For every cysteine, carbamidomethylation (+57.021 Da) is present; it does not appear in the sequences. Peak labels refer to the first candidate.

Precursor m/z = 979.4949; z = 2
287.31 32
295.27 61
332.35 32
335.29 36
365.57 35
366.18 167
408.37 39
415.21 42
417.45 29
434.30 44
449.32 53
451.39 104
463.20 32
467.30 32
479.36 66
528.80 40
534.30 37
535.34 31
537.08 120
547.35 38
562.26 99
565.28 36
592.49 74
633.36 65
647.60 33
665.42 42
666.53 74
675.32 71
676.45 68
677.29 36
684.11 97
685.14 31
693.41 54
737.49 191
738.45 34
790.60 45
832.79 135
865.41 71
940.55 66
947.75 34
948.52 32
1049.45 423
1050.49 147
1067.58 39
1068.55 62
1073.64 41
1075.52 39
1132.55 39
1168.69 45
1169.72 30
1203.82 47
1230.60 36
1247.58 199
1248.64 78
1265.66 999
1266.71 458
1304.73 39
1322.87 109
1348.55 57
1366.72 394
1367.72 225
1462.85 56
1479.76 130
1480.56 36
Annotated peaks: 335.29: y2+ +CR, 537.08: y4+ +TT, 666.53: y5+ +E, 737.49: y6+ +A, 865.41: y7+ +K, 1067.58: y8+ +W(+15.99), 534.30: y8++, 1168.69: y9+ +T, 1265.66: y10+ +P, 633.36: y10++, 1366.72: y11+ +T, 684.11: y11++, 1479.76: y12+ +L, 832.79: y14++ +AL, 295.27: b2+ +FF, 366.18: b3+ +A, 479.36: b4+ +L, 592.49: b5+ +L, 693.41: b6+ +T, 790.60: b7+ +P, 1247.58: y10-H2O+, 1462.85: y12-NH3+, 1075.52: b9-H2O+, 1203.82: b10-H2O+, 451.39: a4+, 665.42: a6+, 738.45: y6+ isotope, 1169.72: y9+ isotope, 1266.71: y10+ isotope, 1367.72: y11+ isotope
Proposed sequence: FFALLTPTW(+15.99)KAETTCR
Assignment confidence: high
Modifications: oxidation on W9 | Chemical formula: C90H136N22O25S | Theoretical neutral mass: 1956.9768 Da | Precursor mass error: -0.8 ppm | Backbone bonds with an ion: 12 of 15 | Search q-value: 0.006 | Precursor neutral mass: 1956.975 Da | Residues the ladder does not order: C15-R16

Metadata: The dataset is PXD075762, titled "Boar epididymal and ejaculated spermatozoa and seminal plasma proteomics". The biological source of the sample is Sus scrofa domesticus. Recorded for this sample: strain: Pietrain; material: epididymal spermatozoa; health: mature fertile; fraction: gel band 18; extract: SDS extraction, SDS-PAGE in-gel tryptic digest. The sample was digested using trypsin. Instrument: LTQ Orbitrap Velos, CID. Fragment masses are of low resolution, good to about 0.5 m/z.